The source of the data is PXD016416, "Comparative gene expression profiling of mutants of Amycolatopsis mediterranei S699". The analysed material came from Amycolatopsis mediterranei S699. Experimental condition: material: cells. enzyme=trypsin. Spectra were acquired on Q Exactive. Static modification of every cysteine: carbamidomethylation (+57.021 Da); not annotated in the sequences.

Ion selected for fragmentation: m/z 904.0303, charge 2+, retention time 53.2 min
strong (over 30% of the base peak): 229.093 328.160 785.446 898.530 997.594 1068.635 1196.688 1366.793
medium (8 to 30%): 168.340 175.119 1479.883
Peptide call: NNVLGLQAVLPTGEIIR
Conf.: firm, 99%
Competing matches: n/a
Theoretical neutral mass: 1806.0363 Da | Precursor mass error: +5.4 ppm | Share of listed intensity explained: 98% | Species: Amycolatopsis mediterranei | Measured neutral mass: 1806.046 Da | Residues whose order the peaks leave open: G5-L6, P11-I16
Peaks accounted for: 328.160 is b3, 785.446 is y7, 1366.793 is y13, 1196.688 is y11, 229.093 is b2, 1068.635 is y10, 898.530 is y8, 997.594 is y9, 1479.883 is y14, 175.119 is y1